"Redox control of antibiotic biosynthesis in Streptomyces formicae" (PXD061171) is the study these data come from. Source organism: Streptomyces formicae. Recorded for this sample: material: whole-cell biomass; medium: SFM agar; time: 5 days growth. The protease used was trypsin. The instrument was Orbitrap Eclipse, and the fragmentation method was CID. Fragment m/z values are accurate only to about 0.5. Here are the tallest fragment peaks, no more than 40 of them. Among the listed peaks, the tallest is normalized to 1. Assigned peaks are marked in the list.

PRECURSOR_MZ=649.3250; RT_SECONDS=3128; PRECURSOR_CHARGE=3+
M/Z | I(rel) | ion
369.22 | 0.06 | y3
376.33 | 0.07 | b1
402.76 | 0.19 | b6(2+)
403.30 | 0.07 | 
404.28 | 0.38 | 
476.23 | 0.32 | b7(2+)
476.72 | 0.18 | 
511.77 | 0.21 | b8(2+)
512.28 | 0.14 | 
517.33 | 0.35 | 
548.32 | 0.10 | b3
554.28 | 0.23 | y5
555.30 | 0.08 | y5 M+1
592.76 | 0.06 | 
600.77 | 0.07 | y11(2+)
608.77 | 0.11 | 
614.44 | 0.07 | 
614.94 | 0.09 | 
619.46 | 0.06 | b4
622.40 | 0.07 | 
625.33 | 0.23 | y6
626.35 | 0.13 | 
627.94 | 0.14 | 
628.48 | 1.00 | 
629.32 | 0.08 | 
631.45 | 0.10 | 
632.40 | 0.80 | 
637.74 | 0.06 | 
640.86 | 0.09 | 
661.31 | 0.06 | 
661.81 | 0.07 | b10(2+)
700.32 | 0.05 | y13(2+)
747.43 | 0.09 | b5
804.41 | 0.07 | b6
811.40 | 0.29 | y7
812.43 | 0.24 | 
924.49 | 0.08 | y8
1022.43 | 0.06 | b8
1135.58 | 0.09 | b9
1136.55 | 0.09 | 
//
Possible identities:
* [TMTpro]-AGDAQGM[Oxidation]ALWAGQGHR - near certain, 99%
Mass error: -0.9 ppm | Protein match: Probable nitronate monooxygenase (KY5_2668c, A0A291Q843) | Neutral mass: 1944.953 Da | Order not fixed by the main ion series: G2-D3, G12-Q13, G14-R16